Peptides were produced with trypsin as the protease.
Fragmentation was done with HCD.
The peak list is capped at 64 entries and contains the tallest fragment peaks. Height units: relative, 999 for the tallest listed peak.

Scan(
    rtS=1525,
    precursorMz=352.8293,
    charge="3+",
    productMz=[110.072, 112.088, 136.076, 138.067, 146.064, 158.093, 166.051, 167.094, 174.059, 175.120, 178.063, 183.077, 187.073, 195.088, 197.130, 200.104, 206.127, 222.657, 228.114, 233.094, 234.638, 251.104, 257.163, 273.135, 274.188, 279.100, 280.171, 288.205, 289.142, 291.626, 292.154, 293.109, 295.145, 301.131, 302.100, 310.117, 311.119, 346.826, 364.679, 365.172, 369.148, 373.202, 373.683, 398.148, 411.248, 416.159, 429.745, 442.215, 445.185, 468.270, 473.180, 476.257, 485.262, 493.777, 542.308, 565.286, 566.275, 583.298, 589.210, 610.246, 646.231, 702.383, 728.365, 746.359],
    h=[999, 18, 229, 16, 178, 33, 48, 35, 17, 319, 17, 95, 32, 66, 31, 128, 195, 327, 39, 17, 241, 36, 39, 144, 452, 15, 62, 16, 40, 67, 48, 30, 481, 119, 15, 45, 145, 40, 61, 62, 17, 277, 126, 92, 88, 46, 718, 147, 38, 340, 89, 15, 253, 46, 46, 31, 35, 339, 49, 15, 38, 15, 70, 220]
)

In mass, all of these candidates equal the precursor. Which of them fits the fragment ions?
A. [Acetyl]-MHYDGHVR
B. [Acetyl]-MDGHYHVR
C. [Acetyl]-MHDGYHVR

A, [Acetyl]-MHYDGHVR.

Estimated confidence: 0.99
Assignments: imm(H) (110.072), imm(R-NH3) (112.088), imm(Y) (136.076), a1 (146.064), y1-NH3 (158.093), internal-GH-CO (167.094), b1 (174.059), y1 (175.120), internal-GH (195.088), y3++ (206.127), y4++ (234.638), internal-YD-CO (251.104), y2-NH3 (257.163), internal-HY-CO (273.135), y2 (274.188), internal-YD (279.100), y5++ (292.154), b2-H2O (293.109), y7+++ (295.145), internal-HY (301.131), internal-DGH (310.117), b2 (311.119), parent-H2O+++ (346.826), y6-H2O++ (364.679), y6-NH3++ (365.172), y6++ (373.683), y3 (411.248), internal-HYD (416.159), y7++ (442.215), y4 (468.270), internal-HYDG (473.180), y5-H2O (565.286), y5-NH3 (566.275), y5 (583.298), b4 (589.210), b5 (646.231), y6 (746.359)